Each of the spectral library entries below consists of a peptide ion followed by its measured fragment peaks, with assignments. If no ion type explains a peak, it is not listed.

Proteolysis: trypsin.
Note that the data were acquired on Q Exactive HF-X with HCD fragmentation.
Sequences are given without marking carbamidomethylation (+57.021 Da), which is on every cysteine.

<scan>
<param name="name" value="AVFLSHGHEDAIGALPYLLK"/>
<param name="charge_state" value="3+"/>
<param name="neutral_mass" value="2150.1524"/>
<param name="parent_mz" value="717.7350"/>
<mass_to_charge>120.083 129.104 130.088 136.077 143.120 147.115 157.136 171.115 185.131 233.132 260.201 261.127 318.186 373.286 374.213 489.753 547.264 582.784 633.407 667.838 703.356 746.498 759.903 817.523 860.965 861.468 874.552 917.515 987.637 991.044 1058.685 1164.557</mass_to_charge>
<int>0.866 0.200 0.113 0.092 1.000 0.242 0.123 0.566 0.119 0.103 0.207 0.152 0.375 0.128 0.224 0.078 0.763 0.794 0.686 0.237 0.163 0.139 0.093 0.123 0.196 0.262 0.987 0.126 0.187 0.322 0.081 0.181</int>
<annotation>"immonium F" "y1-H2O" "y1-NH3" "immonium Y" "a2" "y1" "int. AI-CO" "b2" "int. AI" "int. PY-CO" "y2" "int. PY" "b3" "y3" "int. LPY" "b9^2" "b10^2" "b11^2" "y5" "b13^2" "b14^2" "y6" "b15^2" "y7" "y16^2" "y16^2 13C" "y8" "y17^2" "y9" "y18^2" "y10" "b11"</annotation>
</scan>
Probability correct: 99%

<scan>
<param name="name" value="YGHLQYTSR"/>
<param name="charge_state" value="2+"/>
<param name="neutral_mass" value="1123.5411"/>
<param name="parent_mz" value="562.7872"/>
<mass_to_charge>110.073 112.089 136.078 158.095 167.095 175.122 193.100 195.091 221.096 223.159 245.128 251.154 262.155 308.177 330.160 340.145 358.156 363.204 436.235 443.246 443.735 452.742 471.242 481.252 526.270 553.781 554.277 599.299 636.315 637.305 654.330 762.363 767.415 961.507</mass_to_charge>
<int>0.571 0.030 0.130 0.028 0.027 0.112 0.020 0.130 0.020 0.100 0.026 0.154 0.046 0.052 0.048 0.086 0.650 0.080 0.022 0.097 0.028 1.000 0.109 0.287 0.271 0.119 0.153 0.066 0.040 0.054 0.680 0.027 0.703 0.047</int>
<annotation>"immonium H" "immonium R-NH3" "immonium Y" "y1-NH3" "int. GH-CO" "y1" "a2" "int. GH" "b2" "int. HL-CO" "y2-NH3" "int. HL" "y2" "int. GHL" "a3" "b3-H2O" "b3" "y3" "int. GHLQ" "a4" "y7-H2O^2" "y7^2" "b4" "y8^2" "y4" "precursor-H2O^2" "precursor-NH3^2" "b5" "y5-H2O" "y5-NH3" "y5" "b6" "y6" "y8"</annotation>
</scan>
Probability correct: 99%

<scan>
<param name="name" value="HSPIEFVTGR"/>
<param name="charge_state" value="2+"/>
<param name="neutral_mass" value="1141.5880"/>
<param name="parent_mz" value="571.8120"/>
<mass_to_charge>110.073 120.083 175.122 197.106 201.126 225.101 298.181 459.763 562.804 579.332 708.378 821.466 918.516 1005.549</mass_to_charge>
<int>0.731 0.149 0.107 0.195 0.070 0.914 0.060 0.055 0.533 0.112 0.118 0.056 1.000 0.205</int>
<annotation>"immonium H" "immonium F" "y1" "a2" "int. VT" "b2" "int. SPI" "y8^2" "precursor-H2O^2" "y5" "y6" "y7" "y8" "y9"</annotation>
</scan>
Probability correct: 99%

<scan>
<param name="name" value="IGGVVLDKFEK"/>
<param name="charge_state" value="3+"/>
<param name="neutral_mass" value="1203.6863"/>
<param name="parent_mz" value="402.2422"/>
<mass_to_charge>120.083 129.104 130.088 143.120 147.115 157.099 171.115 171.151 185.168 199.147 200.142 213.163 214.122 228.138 244.133 256.169 258.148 276.158 299.211 313.192 327.207 357.216 390.226 398.282 423.230 426.278 439.759 456.288 489.295 504.288 517.806 520.247 546.316 551.327 648.344 666.356 761.430 779.441 878.510</mass_to_charge>
<int>0.232 0.816 0.217 0.337 0.339 0.167 0.224 0.136 0.160 0.066 0.047 0.081 1.000 0.067 0.100 0.063 0.100 0.085 0.093 0.290 0.102 0.061 0.079 0.072 0.256 0.053 0.499 0.055 0.136 0.095 0.108 0.057 0.584 0.295 0.062 0.547 0.064 0.988 0.623</int>
<annotation>"immonium F" "y1-H2O" "y1-NH3" "a2" "y1" "int. GV" "b2" "int. VV-CO" "int. VL-CO" "int. VV" "a3" "int. VL" "int. GGV" "b3" "int. DK" "int. GVV" "y2-H2O" "y2" "a4" "int. GGVV" "b4" "int. LDK" "y6^2" "a5" "y3" "b5" "y7^2" "int. VLDK" "y8^2" "int. LDKF" "y9^2" "int. DKFE" "y10^2" "y4" "y5-H2O" "y5" "y6-H2O" "y6" "y7"</annotation>
</scan>
Probability correct: 99%

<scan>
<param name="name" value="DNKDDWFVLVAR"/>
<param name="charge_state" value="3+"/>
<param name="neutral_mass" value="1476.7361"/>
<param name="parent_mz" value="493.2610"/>
<mass_to_charge>120.083 143.120 158.095 159.094 171.115 175.122 185.168 213.163 219.152 229.133 229.661 246.160 247.148 328.200 341.149 345.229 358.178 387.662 417.145 458.315 473.206 545.245 557.385 564.218 588.234 704.452 746.322 756.303 757.290 774.316 893.391 903.374 904.364 921.386 1020.456</mass_to_charge>
<int>0.766 0.021 0.029 0.166 0.023 0.205 0.160 0.116 0.064 0.081 0.054 0.169 0.023 0.041 0.027 0.503 0.028 0.027 0.041 1.000 0.066 0.045 0.596 0.026 0.094 0.090 0.037 0.021 0.040 0.188 0.025 0.024 0.036 0.129 0.034</int>
<annotation>"immonium F" "int. VA-CO" "y1-NH3" "immonium W" "int. VA" "y1" "int. VL-CO" "int. VL" "int. FV-CO" "y2-NH3" "y4^2" "y2" "int. FV" "y3-NH3" "b3-NH3" "y3" "b3" "b6^2" "int. DDW" "y4" "b4" "int. KDDW" "y5" "int. DDWF" "b5" "y6" "a6" "b6-H2O" "b6-NH3" "b6" "a7" "b7-H2O" "b7-NH3" "b7" "b8"</annotation>
</scan>
Probability correct: 99%

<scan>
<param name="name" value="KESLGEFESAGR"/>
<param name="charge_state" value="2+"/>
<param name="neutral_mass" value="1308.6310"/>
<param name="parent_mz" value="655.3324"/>
<mass_to_charge>101.109 102.057 158.095 175.121 216.101 240.138 258.148 390.216 430.272 458.269 519.259 646.327 646.821 666.328 795.374 852.397 965.485 1052.514 1181.559</mass_to_charge>
<int>0.054 0.111 0.073 1.000 0.082 0.279 0.121 0.118 0.052 0.059 0.068 0.149 0.217 0.170 0.076 0.397 0.123 0.506 0.294</int>
<annotation>"a1" "immonium E" "y1-NH3" "y1" "int. SAG" "b2-H2O" "b2" "y4" "a4" "b4" "y5" "precursor-H2O^2" "precursor-NH3^2" "y6" "y7" "y8" "y9" "y10" "y11"</annotation>
</scan>
Probability correct: 99%